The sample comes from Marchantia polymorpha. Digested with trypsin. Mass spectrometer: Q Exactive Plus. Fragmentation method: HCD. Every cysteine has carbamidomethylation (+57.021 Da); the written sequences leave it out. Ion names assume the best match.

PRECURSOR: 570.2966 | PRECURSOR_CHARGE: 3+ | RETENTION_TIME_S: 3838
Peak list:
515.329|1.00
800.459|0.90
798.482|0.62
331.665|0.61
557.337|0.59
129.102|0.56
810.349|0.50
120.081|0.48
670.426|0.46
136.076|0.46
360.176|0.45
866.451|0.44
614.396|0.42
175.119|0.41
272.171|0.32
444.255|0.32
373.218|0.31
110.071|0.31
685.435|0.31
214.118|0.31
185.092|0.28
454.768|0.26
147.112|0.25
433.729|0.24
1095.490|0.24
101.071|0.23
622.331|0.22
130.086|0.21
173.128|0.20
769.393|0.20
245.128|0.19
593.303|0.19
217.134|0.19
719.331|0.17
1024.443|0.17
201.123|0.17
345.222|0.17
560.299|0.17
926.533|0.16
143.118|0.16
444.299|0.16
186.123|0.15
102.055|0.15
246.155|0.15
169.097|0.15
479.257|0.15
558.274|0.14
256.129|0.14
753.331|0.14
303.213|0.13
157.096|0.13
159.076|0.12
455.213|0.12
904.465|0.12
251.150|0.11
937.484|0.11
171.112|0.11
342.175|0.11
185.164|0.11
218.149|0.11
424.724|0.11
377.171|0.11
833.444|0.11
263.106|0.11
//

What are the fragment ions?
102.06 (immonium E); 110.07 (immonium H); 175.12 (y1); 246.16 (y2); 251.15 (b2); 345.22 (y3); 377.17 (b6^2+); 444.30 (y4); 455.21 (b8^2+); 479.26 (b4); 515.33 (y5); 593.30 (b5); 614.40 (y6); 685.44 (y7); 753.33 (b6); 800.46 (y8); 810.35 (b7); 1024.44 (b9); 1095.49 (b10)

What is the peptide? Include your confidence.
HLVENCGVDAVAVVAR
ID confidence: confident, 99%

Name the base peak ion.
At m/z 515.329: y5, corresponding to the last 5 residues (AVVAR), charge 1+.

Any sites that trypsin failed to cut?
Zero.

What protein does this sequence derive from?
DUF3326 domain-containing protein (AXG93_1860s1060, A0A176VFC9), residues 241 to 256 (other genes whose proteins hold it: 1).